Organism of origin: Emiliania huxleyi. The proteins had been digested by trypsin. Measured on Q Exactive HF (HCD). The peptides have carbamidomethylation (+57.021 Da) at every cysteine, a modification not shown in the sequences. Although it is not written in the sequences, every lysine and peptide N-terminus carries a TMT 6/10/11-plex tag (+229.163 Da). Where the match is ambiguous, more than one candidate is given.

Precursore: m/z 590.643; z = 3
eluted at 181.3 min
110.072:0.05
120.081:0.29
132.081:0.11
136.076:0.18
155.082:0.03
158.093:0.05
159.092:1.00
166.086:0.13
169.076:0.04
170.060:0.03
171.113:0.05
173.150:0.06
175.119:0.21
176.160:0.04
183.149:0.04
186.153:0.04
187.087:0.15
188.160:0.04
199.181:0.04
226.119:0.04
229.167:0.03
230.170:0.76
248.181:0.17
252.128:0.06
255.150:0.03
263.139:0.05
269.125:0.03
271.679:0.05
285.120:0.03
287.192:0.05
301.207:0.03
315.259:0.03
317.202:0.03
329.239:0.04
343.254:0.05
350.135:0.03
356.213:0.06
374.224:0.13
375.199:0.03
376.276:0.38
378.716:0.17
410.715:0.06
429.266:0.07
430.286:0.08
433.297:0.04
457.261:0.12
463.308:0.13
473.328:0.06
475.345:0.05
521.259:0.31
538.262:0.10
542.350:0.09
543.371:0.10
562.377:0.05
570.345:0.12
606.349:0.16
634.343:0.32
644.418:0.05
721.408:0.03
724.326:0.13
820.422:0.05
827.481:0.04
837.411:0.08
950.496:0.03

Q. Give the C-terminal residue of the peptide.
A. Arginine (R)

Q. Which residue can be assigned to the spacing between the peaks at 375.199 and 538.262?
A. The residue matching the gap of 163.063 is tyrosine (Y), residue mass 163.063.

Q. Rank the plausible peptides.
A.
  GSM[Oxidation]IWIIGEYAER (confidence 99%)

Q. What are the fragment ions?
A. 136.076 (Imm-Y) | 158.093 (y1-NH3) | 159.092 (Imm-W) | 175.119 (y1) | 230.170 (cleaved tag) | 287.192 (b1) | 350.135 (int(GEY)) | 356.213 (b2-H2O) | 374.224 (b2) | 375.199 (y3) | 457.261 (b3-CH4SO) | 521.259 (b3) | 538.262 (y4) | 570.345 (b4-CH4SO) | 606.349 (a4) | 634.343 (b4) | 724.326 (y6) | 820.422 (b5) | 837.411 (y7) | 950.496 (y8)

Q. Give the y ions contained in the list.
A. y1, y3, y4, y6, y7 and y8.

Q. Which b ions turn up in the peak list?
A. b1, b2, b3, b4 and b5.